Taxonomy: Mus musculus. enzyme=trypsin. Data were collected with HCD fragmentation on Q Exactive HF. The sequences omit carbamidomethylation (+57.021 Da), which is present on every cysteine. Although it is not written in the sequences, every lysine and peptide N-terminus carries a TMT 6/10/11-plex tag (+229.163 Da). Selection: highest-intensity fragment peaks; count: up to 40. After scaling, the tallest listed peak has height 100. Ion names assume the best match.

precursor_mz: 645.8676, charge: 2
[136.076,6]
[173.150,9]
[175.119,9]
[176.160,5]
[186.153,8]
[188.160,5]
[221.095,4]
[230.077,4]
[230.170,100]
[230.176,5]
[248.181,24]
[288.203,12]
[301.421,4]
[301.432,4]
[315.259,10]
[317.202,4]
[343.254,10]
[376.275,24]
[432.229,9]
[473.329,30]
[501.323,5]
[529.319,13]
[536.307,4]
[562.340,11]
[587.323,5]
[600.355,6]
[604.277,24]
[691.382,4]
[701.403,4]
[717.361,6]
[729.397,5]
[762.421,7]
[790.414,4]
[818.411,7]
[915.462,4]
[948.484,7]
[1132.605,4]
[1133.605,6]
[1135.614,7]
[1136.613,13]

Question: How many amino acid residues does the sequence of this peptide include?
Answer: Peptide length = 8 residues.

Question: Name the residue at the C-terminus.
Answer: K (lysine).

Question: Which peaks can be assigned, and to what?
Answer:
376.275 y1 +K
562.340 y3 +GE
691.382 y4 +E
762.421 y5 +A
948.484 y7 +GE
343.254 b1 +L
529.319 b3 +GE
600.355 b4 +A
729.397 b5 +E
915.462 b7 +GE
315.259 a1
501.323 a3
701.403 a5
230.170 intact tag

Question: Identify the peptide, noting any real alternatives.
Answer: LGEAEGEK
P(correct): 0.99